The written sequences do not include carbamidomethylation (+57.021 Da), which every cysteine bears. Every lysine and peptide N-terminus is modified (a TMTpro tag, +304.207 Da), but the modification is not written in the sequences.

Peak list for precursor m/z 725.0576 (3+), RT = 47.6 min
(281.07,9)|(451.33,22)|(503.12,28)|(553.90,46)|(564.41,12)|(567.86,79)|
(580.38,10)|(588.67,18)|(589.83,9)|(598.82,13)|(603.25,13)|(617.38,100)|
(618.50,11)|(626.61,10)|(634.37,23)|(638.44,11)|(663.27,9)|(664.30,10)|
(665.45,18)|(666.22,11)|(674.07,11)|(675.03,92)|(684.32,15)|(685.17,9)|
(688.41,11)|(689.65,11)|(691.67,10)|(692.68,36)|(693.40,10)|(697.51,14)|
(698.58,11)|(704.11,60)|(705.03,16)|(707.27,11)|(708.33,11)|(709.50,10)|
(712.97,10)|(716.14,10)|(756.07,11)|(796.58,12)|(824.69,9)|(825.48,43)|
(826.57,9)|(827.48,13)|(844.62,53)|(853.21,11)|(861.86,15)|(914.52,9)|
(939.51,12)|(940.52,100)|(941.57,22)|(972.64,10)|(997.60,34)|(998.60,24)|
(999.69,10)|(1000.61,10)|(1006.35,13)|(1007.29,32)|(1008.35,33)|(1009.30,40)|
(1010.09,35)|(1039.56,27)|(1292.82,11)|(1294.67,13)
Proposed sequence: YSNSALGHVN(deam)CTIK - 95%
Calculated mass: 2172.1494 Da
Precursor error: +0.7 ppm
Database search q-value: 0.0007
Precursor neutral mass: 2172.151 Da
Residues whose order the peaks leave open: Y1-A5, L6-G7, V9-N10
What each peak is: y(1) at 451.33, y(2) at 564.41, b(8)^2 at 567.86, y(8)^2 or b(9)^2 at 617.38, y(3) at 665.45, y(9)^2 at 674.07, b(10)^2 at 675.03, b(12)-18^2 at 796.58, y(4) at 825.48, y(4) M+1 at 826.57, b(5) at 827.48, y(13)-18^2 at 844.62, b(13)^2 at 861.86, y(5) or b(6) at 940.52, b(7) at 997.60, b(7) M+1 at 998.60, y(6) at 1039.56

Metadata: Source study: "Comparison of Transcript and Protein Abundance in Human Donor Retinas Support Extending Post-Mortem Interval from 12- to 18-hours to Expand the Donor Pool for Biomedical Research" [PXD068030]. The sample was sourced from Homo sapiens. Sample details: material: retina (macular punch inferior to fovea); mixed in multiplex: post-mortem interval 12 h and 18 h, 7 donors; fraction: high pH fraction 26% acetonitrile. The protein sample was treated with trypsin for digestion. Measured on Orbitrap Eclipse (CID). Fragment masses are of low resolution, good to about 0.5 m/z.